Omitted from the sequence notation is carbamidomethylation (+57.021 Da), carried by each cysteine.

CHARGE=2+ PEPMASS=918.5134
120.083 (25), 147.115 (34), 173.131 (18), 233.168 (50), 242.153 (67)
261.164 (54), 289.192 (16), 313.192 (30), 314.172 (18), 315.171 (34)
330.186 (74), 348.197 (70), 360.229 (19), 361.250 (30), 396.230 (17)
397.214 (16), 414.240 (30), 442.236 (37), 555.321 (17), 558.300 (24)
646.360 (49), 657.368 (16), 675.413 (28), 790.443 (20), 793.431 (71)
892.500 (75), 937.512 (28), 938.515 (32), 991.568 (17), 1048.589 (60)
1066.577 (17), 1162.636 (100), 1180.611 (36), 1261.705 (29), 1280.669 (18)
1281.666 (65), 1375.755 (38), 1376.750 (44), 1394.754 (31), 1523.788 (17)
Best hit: LFSINVNGVVFGTQAAAK
ID confidence: very likely, 90%
Runners-up: none
Chemical formula: C84H134N22O24
Theoretical neutral mass: 1834.9941 Da
Matched intensity: 63%
Backbone bonds with an ion: 13 of 17
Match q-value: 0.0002
Precursor neutral mass: 1835.012 Da
Interpreted peaks: 120.083 immonium F; 147.115 y1; 233.168 a2; 261.164 b2; 289.192 y3; 315.171 int. SIN; 330.186 b3-H2O; 348.197 b3; 360.229 y4; 414.240 int. SINV; 558.300 b5-NH3; 646.360 y7; 657.368 b6-NH3; 793.431 y8; 892.500 y9; 991.568 y10; 1048.589 y11; 1162.636 y12; 1261.705 y13; 1375.755 y14; 1376.750 y14 13C
Apparently also in the isolation window: GALAELTNQFDSNLTIK (2+, m/z 917.99): 242.153 b3; 313.192 b4; 361.250 y3; 442.236 b5; 555.321 b6; 675.413 y6; 790.443 y7; 937.512 y8; 1280.669 y11

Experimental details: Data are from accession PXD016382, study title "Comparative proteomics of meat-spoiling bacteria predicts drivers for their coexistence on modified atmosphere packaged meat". The digesting enzyme was trypsin. Mass spectrometer: Q Exactive HF-X. Fragmentation method: HCD.